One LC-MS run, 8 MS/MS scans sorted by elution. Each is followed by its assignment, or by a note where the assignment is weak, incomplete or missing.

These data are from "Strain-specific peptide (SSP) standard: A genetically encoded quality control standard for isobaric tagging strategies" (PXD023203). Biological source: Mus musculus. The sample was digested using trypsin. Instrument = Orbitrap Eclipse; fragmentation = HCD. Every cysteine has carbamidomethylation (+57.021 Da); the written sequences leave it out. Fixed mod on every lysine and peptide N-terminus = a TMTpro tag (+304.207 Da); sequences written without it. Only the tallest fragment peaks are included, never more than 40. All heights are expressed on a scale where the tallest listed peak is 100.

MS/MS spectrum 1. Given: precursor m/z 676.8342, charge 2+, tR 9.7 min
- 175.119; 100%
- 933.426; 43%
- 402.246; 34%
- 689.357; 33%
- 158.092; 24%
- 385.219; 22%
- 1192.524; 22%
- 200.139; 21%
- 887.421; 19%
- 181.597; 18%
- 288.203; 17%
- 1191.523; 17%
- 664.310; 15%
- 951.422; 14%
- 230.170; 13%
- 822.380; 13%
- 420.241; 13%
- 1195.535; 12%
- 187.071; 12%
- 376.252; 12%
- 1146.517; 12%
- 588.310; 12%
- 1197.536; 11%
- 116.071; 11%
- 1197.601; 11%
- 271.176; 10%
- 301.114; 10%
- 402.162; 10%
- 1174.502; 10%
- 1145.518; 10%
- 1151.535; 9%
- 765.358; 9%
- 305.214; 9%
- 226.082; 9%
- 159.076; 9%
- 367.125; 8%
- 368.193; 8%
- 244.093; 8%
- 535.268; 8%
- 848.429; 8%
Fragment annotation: y1 +R 175.12; y2 +I 288.20; y3 +N 402.25; y5 +GE 588.31; y6 +T 689.36; y8 +S[Formyl]E 933.43; b1 +D 420.24; b2 +S[Formyl] 535.27; b3 +E 664.31; b4 +T 765.36; b5 +G 822.38; b6 +E 951.42; y1-NH3 158.09; y2-NH3 271.18; y3-NH3 385.22; int TG 159.08; int GE 187.07; int EN-H2O 226.08; int EN 244.09; int GEN 301.11; int TGEN 402.16; whole tag 305.21
Sequence: DS[Formyl]ETGENIR
Confidence: 90%
Lower-ranked matches: none close
Elemental formula: C48[13C]7H90N14[15N]2O23; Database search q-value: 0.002; Protein match: Stress-70 protein, mitochondrial (Hspa9, P38647); Location: 626-634; Neutral mass: 1351.654 Da; Order not shown by the fragments: none

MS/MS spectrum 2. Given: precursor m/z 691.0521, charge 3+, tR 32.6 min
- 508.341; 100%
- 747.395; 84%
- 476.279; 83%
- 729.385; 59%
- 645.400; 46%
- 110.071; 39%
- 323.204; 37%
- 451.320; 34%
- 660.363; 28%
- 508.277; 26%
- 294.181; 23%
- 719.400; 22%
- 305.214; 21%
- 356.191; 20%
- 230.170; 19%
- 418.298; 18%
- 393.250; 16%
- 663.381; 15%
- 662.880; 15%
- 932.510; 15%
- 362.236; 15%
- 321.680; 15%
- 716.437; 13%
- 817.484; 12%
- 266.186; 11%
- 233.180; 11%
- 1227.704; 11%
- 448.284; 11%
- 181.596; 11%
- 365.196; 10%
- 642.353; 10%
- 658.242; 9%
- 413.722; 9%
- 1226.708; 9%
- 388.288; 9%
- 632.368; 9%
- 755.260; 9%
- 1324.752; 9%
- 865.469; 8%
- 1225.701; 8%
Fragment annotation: y1 +K 451.32; y2 +G 508.34; y3 +H 645.40; y3(2+) 323.20; y4 +A 716.44; y5 +T 817.48; y6 +D 932.51; y9 +PVV 1227.70; y10 +P 1324.75; y10(2+) 662.88; b1 +G 362.24; b2 +N 476.28; b4 +PS 660.36; b5 +S 747.40; b4-H2O 642.35; b5-H2O 729.39; a2 448.28; a4 632.37; a5 719.40; int PPV 294.18; int PPVV 393.25; int PPVVD 508.28; Imm-H 110.07; whole tag 305.21; y10(2+) isotope 663.38
Sequence: GNPSSPPVVDTAHGK
Confidence: 99%
Lower-ranked matches: none close
Elemental formula: C78[13C]14H149N21[15N]4O28; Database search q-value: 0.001; Protein match: Carboxylesterase 1F (Ces1f, Q91WU0); Location: 18-32; Neutral mass: 2070.134 Da; Order not shown by the fragments: P3-S4, P7-V9

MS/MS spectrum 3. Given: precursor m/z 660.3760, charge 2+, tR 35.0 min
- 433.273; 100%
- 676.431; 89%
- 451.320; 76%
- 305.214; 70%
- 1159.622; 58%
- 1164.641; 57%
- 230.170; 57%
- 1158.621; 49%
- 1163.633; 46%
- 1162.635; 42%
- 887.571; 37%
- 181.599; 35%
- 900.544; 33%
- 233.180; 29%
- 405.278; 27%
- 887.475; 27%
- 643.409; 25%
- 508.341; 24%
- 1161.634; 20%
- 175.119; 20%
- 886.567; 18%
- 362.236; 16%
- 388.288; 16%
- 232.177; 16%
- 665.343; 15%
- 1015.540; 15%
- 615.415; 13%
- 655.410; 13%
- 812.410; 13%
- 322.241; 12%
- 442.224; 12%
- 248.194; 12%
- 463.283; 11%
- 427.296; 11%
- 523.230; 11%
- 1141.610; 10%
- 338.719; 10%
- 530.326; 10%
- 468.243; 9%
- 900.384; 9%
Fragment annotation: y1 +K 451.32; y2 +G 508.34; y3 +F 655.41; b1 +G 362.24; b2 +T 463.28; b4 +S[Formyl]S 665.34; b5 +F 812.41; whole tag 305.21
Sequence: GTS[Formyl]SFGK
Confidence: 20%
Lower-ranked matches: GTSS[Formyl]FGK (prob. 20%)
These differ only in where the modification sits.
Neutral mass: 1318.737 Da

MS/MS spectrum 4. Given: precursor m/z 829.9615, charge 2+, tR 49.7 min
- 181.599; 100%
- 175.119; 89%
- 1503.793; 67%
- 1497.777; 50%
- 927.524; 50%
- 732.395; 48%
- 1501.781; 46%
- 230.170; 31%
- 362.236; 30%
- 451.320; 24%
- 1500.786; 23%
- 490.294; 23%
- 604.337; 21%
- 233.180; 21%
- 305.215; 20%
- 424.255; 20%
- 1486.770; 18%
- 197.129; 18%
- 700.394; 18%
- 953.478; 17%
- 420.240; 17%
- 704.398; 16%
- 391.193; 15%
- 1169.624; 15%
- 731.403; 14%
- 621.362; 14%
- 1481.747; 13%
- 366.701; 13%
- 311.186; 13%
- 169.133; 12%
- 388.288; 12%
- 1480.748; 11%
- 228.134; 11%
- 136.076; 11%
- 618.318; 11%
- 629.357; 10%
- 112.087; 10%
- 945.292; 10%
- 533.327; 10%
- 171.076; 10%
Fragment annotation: y1 +R 175.12; y3 +TN[Deamidated] 391.19; y5 +NI 618.32; y6 +L 731.40; y8 +PV 927.52; y10 +NQ 1169.62; b1 +G 362.24; b2 +Q 490.29; b3 +N 604.34; b4 +Q 732.40; a4 704.40; int PVLN 424.26; Imm-R-NH3 112.09; whole tag 305.22
Sequence: GQNQPVLNITN[Deamidated]R
Confidence: 98%
Lower-ranked matches: none close
Elemental formula: C64[13C]7H120N20[15N]2O23; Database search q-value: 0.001; Protein match: Carbamoyl-phosphate synthase [ammonia], mitochondrial (Cps1, Q8C196); Location: 317-328; Neutral mass: 1657.908 Da; Order not shown by the fragments: P5-V6, N8-I9, T10-N11

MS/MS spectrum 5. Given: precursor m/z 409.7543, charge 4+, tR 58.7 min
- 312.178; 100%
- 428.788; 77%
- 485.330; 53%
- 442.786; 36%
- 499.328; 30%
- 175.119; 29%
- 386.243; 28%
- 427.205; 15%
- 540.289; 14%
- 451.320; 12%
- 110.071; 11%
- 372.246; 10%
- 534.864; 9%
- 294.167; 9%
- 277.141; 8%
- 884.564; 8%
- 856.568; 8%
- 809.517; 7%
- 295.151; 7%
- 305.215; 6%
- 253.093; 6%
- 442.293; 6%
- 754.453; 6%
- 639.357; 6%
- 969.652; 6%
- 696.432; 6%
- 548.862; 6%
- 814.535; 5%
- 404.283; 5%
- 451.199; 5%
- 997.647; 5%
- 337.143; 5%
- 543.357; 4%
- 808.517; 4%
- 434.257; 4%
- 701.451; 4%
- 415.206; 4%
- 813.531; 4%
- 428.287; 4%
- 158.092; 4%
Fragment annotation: y1 +R 175.12; y2 +H 312.18; y3 +D 427.21; y4 +I 540.29; y5 +V 639.36; b1 +V 404.28; b5(2+) 386.24; b6 +L 884.56; b6(2+) 442.79; b7 +L 997.65; b7(2+) 499.33; b8(2+) +V 548.86; y1-NH3 158.09; y2-H2O 294.17; y2-NH3 295.15; b2-NH3 543.36; b5-NH3 754.45; a6 856.57; a7 969.65; int DH 253.09; Imm-H 110.07; whole tag 305.22
Sequence: VRPGGLLVIDHR
Confidence: 99%
Lower-ranked matches: none close
Elemental formula: C67[13C]7H127N21[15N]2O18; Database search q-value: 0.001; Protein match: Glycine N-methyltransferase (Gnmt, Q9QXF8); Location: 165-176; Neutral mass: 1634.988 Da; Order not shown by the fragments: R2-G5

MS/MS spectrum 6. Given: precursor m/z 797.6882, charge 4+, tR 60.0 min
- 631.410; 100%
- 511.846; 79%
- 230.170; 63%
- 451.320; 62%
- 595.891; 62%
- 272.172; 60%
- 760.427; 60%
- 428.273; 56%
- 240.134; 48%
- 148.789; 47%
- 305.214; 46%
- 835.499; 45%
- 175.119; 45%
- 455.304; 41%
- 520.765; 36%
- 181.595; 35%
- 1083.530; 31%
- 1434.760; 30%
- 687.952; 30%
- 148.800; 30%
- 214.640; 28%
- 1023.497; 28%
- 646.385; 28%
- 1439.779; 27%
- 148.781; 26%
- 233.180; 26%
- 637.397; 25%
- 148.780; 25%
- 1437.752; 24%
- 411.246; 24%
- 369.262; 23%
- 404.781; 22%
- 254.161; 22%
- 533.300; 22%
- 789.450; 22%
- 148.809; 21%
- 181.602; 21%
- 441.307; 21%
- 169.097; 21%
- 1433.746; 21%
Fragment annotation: y1 +R 175.12; y2 +P 272.17; y3 +R 428.27; y3(2+) 214.64; y10(2+) 520.77; y21(2+) 1083.53; b1(2+) +K 369.26; b2(2+) +A 404.78; b3(2+) +T 455.30; b4(2+) +I 511.85; b6(2+) +PA 595.89; b7(2+) +A 631.41; b8(2+) +L 687.95; y2-H2O 254.16; y3-NH3 411.25; y10-NH3 1023.50; int PA 169.10; int PAA 240.13; whole tag 305.21
Sequence: KATIPAALQAQESTEGPGTGQDRPR
Confidence: 90%
Lower-ranked matches: none close
Elemental formula: C123[13C]14H229N37[15N]4O45; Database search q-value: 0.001; Protein match: Sterol 26-hydroxylase, mitochondrial (Cyp27a1, Q9DBG1); Location: 31-55; Neutral mass: 3186.724 Da; Order not shown by the fragments: P5-A6, Q9-E15, G16-D22

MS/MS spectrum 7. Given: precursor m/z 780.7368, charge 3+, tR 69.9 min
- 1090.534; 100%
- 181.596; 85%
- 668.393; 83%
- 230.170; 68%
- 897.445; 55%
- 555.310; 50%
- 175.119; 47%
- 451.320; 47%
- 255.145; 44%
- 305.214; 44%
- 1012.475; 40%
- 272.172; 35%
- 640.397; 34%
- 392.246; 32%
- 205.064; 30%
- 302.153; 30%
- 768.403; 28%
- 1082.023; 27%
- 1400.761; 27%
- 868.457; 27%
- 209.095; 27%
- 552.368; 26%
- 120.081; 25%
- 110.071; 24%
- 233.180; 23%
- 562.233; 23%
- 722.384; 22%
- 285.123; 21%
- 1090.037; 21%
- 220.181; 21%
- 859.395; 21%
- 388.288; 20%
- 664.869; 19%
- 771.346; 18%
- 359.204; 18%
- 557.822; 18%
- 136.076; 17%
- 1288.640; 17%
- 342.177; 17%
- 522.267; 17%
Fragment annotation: y1 +R 175.12; y2 +P 272.17; y3 +S 359.20; y4 +Y 522.27; y6 +VF 768.40; y7 +E 897.45; y8 +D 1012.48; b4(2+) 557.82; b6(2+) +VD 664.87; b7(2+) +D 722.38; y2-NH3 255.15; y3-NH3 342.18; Imm-F 120.08; Imm-Y 136.08; whole tag 305.21
Sequence: KPEEVDDEVFYSPR, carrying a sodium ion in place of a proton (+21.982 Da) at an undetermined site
Confidence: 90%
Lower-ranked matches: none close
Protein match: Ornithine transcarbamylase, mitochondrial (Otc, P11725); Location: 307-320; Neutral mass: 2339.189 Da

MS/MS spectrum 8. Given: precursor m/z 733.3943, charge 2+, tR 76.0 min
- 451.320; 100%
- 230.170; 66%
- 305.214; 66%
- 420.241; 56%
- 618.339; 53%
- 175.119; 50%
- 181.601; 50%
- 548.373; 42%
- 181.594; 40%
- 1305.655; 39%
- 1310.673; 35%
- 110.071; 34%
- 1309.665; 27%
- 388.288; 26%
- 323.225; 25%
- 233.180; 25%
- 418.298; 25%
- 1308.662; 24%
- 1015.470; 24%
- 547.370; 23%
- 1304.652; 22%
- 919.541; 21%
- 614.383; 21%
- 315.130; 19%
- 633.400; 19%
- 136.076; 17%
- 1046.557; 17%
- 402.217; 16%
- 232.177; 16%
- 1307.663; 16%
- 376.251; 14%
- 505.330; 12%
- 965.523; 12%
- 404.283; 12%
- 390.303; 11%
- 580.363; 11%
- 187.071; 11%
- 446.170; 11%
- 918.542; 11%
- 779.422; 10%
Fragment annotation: y1 +K 451.32; y2 +E 580.36; y6 1046.56; b1 +D 420.24; b6 1015.47; whole tag 305.21
Sequence: DFGS[Formyl]FEK
Confidence: 85%
Lower-ranked matches: none close
Elemental formula: C55[13C]14H102N10[15N]4O20; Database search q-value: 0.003; Protein match: Superoxide dismutase [Mn], mitochondrial (Sod2, P09671); Location: 124-130; Neutral mass: 1464.774 Da; Order not shown by the fragments: F2-F5